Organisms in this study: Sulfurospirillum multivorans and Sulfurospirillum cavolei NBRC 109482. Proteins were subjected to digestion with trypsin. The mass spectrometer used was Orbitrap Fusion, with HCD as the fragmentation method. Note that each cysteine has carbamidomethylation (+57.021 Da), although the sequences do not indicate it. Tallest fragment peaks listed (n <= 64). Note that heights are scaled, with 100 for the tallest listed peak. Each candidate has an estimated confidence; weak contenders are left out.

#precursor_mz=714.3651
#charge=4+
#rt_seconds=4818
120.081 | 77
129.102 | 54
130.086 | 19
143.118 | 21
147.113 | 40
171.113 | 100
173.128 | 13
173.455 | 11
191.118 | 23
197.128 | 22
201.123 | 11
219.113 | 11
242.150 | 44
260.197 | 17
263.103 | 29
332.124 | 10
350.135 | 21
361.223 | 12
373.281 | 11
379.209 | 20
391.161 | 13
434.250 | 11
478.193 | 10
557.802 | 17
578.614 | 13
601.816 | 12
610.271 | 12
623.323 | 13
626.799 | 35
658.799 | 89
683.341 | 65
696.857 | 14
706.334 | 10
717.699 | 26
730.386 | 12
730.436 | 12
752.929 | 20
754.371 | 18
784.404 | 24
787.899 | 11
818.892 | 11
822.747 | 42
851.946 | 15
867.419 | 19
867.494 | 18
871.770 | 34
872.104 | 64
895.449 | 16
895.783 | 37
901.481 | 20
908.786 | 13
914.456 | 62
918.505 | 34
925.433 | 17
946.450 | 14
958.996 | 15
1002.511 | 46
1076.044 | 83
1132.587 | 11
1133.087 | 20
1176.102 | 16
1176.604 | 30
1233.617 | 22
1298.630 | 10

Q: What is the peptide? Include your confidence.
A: IGAFDSIFSDVKDKEGFMHEVELIK (99%)

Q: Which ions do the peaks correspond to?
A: 120.08 is Imm-F | 129.10 is y1-H2O | 130.09 is y1-NH3 | 143.12 is a2 | 147.11 is y1 | 171.11 is b2 | 173.13 is internal SI-CO | 191.12 is internal AF-CO | 201.12 is internal SI | 219.11 is internal AF | 242.15 is b3 | 260.20 is y2 | 263.10 is internal FD | 332.12 is internal FDS-H2O | 350.14 is internal FDS | 373.28 is y3 | 391.16 is internal GAFD | 434.25 is y7^2 | 601.82 is y10^2 | 717.70 is y18^3 | 730.39 is y12^2 | 730.44 is y6 | 784.40 is y20^3 | 787.90 is y13^2 | 822.75 is y21^3 | 851.95 is y14^2 | 867.49 is y7 | 871.77 is y22^3 | 872.10 is y22^3 isotope | 895.45 is y23^3 | 895.78 is y23^3 isotope | 901.48 is y15^2 | 914.46 is y24^3 | 959.00 is y16^2 | 1002.51 is y17^2 | 1076.04 is y18^2 | 1132.59 is y19^2 | 1133.09 is y19^2 isotope | 1176.10 is y20^2 | 1176.60 is y20^2 isotope | 1233.62 is y21^2 | 1298.63 is y22-NH3^2

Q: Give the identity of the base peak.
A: mz=171.113; ion=b2; description=the first 2 residues (IG), charge 1+